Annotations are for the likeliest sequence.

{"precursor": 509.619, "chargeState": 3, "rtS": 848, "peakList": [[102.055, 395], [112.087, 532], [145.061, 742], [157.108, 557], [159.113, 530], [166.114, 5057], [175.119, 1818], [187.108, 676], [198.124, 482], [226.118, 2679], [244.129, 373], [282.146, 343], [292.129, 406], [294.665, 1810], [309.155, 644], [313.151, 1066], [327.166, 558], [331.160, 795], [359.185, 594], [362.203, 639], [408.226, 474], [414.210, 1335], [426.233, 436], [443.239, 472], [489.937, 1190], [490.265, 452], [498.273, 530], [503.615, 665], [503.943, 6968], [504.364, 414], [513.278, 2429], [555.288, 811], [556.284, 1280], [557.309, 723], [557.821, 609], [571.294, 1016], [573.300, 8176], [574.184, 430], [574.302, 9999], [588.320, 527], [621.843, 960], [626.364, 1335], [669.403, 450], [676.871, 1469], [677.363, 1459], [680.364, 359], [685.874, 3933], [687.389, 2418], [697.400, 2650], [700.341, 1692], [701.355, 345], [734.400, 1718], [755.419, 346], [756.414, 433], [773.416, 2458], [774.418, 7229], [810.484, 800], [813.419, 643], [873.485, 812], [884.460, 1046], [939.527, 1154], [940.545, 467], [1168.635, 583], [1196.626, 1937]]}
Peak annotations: 175.119 is y1; 166.114 is y2²⁺; 588.320 is y4; 294.665 is y4²⁺; 359.185 is y5²⁺; 621.843 is y10²⁺; 685.874 is y11²⁺; 414.210 is b3; 513.278 is b4; 626.364 is b5; 697.400 is b6; 810.484 is b7; 939.527 is b8; 1196.626 is b10; 676.871 is b11²⁺; 157.108 is y1-H2O; 443.239 is y3-NH3; 571.294 is y4-NH3; 700.341 is y5-NH3; 813.419 is y6-NH3; 884.460 is y7-NH3; 677.363 is y11-NH3²⁺; 669.403 is a6; 1168.635 is a10; 503.615 is p-H2O³⁺; 503.943 is p-NH3³⁺; 102.055 is imm E; 112.087 is imm R-NH3
Shortlist:
1. RQEVIALEQERR (secure, 99%)
Monoisotopic mass: 1525.8325 Da; Bonds covered: 10 of 11; Protein: Outer membrane chaperone Skp (OmpH) (Amuc_0405, B2UND1); Residues: 101-112; Taxon: Akkermansia muciniphila; Observed mass: 1525.835 Da
Probably mixed in: GSVSLPNGTGK/2 at m/z 508.77, with 145.061 is b2; 244.129 is b3; 331.160 is b4; 362.203 is y4; 573.300 is y6; 773.416 is y8

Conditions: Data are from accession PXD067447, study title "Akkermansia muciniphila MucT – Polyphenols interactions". The sample derives from Akkermansia muciniphila ATCC BAA-835. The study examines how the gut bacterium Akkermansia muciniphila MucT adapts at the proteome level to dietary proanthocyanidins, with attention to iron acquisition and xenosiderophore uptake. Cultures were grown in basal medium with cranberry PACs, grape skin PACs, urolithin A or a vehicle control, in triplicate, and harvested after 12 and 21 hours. Sample conditions: strain: MucT (ATCC BAA-835); material: cells; medium: basal medium; treatment: vehicle control; time: 12 h. Digestion was done with trypsin. Recorded with HCD fragmentation (instrument: Orbitrap Exploris 480).